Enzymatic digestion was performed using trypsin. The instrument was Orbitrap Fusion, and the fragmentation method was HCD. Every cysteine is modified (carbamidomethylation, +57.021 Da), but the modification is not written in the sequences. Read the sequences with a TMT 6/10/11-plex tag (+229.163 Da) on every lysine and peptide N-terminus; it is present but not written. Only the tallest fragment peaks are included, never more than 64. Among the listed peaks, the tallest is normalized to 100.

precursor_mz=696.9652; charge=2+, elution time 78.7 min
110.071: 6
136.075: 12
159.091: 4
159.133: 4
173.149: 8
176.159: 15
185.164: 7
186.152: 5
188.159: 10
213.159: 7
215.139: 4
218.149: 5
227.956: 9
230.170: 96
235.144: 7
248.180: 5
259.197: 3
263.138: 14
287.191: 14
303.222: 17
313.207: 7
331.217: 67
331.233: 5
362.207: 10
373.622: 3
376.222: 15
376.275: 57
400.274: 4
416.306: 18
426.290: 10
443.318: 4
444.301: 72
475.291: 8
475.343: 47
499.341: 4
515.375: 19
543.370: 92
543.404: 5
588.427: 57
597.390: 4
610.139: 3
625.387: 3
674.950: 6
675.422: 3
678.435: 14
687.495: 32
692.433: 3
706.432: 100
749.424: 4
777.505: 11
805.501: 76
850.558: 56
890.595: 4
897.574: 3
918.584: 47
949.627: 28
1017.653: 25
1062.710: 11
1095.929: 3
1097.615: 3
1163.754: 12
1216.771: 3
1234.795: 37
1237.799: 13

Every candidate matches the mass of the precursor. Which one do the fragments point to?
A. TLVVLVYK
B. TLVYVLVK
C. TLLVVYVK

B fits best. Matched ions (b and y): 8 for A, 14 for B and 8 for C.

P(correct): 99%
Peak assignments: 136.075 = imm. Y, 185.164 = LV-CO internal, 213.159 = LV internal, 230.170 = cleaved tag, 235.144 = VY-CO internal, 263.138 = VY internal, 303.222 = a1, 331.217 = b1, 362.207 = VYV internal, 376.222 = LVY internal, 376.275 = y1, 416.306 = a2, 426.290 = b2-H2O, 444.301 = b2, 475.291 = LVYV internal, 475.343 = y2, 515.375 = a3, 543.370 = b3, 588.427 = y3, 678.435 = a4, 687.495 = y4, 706.432 = b4, 777.505 = a5, 805.501 = b5, 850.558 = y5, 890.595 = a6, 918.584 = b6, 949.627 = y6, 1017.653 = b7, 1062.710 = y7